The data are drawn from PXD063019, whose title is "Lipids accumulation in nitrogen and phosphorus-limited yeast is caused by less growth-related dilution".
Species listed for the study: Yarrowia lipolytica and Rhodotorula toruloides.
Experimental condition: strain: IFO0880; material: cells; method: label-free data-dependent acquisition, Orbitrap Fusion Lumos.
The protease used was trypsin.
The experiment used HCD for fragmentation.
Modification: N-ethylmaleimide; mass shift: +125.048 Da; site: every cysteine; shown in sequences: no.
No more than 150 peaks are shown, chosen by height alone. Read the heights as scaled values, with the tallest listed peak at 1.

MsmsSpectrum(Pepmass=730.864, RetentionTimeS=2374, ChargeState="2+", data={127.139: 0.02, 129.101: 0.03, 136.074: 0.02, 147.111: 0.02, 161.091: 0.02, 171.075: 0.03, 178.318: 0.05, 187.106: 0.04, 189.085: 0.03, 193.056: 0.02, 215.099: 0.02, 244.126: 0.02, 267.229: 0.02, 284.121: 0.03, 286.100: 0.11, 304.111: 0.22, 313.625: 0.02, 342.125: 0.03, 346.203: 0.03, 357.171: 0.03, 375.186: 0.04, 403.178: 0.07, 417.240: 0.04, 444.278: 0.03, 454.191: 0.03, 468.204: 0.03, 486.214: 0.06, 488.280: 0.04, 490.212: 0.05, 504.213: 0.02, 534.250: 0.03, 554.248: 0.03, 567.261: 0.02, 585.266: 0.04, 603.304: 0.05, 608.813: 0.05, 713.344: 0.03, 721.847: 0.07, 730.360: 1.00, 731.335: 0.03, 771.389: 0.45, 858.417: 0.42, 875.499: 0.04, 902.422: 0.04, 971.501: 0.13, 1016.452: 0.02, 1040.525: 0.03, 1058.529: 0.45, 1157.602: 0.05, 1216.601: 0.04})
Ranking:
1) STDVSLSPADAAQAK | 0.99
Backbone bonds with an ion: 11 of 14; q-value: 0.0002; Protein's organism: Rhodotorula toruloides; Residues the ladder does not order: S1-T2, P8-A9, Q13-A14
Marked peaks: 129.101 -> y(1)-H2O | 147.111 -> y(1) | 161.091 -> a(2) | 171.075 -> b(2)-H2O | 187.106 -> int(VS) | 189.085 -> b(2) | 215.099 -> int(DV) | 284.121 -> int(PAD) | 286.100 -> b(3)-H2O | 304.111 -> b(3) | 346.203 -> y(3) | 375.186 -> a(4) | 403.178 -> b(4) | 417.240 -> y(4) | 488.280 -> y(5) | 490.212 -> b(5) | 554.248 -> int(PADAAQ) | 603.304 -> b(6) | 721.847 -> parent-H2O^2 | 771.389 -> y(8) | 858.417 -> b(9) | 971.501 -> y(10) | 1040.525 -> y(11)-H2O | 1058.529 -> y(11) | 1157.602 -> y(12)